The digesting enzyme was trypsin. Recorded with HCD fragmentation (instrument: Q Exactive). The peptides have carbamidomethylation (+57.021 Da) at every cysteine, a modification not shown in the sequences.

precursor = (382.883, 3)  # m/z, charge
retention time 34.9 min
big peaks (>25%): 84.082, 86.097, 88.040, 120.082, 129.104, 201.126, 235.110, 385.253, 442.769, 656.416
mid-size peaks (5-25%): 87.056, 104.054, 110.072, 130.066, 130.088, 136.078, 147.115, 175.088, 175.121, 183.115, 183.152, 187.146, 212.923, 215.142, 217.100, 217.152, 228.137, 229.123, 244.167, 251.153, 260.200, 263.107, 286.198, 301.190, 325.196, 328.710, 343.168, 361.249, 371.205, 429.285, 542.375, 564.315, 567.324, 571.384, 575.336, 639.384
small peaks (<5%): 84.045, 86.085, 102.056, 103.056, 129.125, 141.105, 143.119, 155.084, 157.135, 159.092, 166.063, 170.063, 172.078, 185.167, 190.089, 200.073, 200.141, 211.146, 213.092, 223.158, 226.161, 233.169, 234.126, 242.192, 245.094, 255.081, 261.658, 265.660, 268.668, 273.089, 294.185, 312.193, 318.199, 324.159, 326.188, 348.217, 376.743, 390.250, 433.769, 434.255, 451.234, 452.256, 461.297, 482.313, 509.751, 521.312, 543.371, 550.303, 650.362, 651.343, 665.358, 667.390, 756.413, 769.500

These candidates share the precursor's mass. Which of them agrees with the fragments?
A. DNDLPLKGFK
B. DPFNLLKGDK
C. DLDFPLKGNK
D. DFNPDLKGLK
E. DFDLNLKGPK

Answer: E, DFDLNLKGPK. Matched fragment ions of the b and y series: 2 for A, 1 for B, 3 for C, 5 for D and 12 for E.

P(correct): 99%
Labelled peaks: 84.082 immonium K-NH3, 86.097 immonium L/I, 87.056 immonium N, 88.040 a1, 120.082 immonium F, 129.104 y1-H2O, 130.088 y1-NH3, 147.115 y1, 155.084 internal-GP, 200.141 internal-LN-CO, 215.142 y4++, 228.137 internal-LN, 235.110 a2, 244.167 y2, 245.094 b2-H2O, 263.107 b2, 301.190 y3, 328.710 y6++, 376.743 y7-NH3++, 385.253 y7++, 429.285 y4, 433.769 y8-H2O++, 434.255 y8-NH3++, 442.769 y8++, 542.375 y5, 639.384 y6-NH3, 656.416 y6, 769.500 y7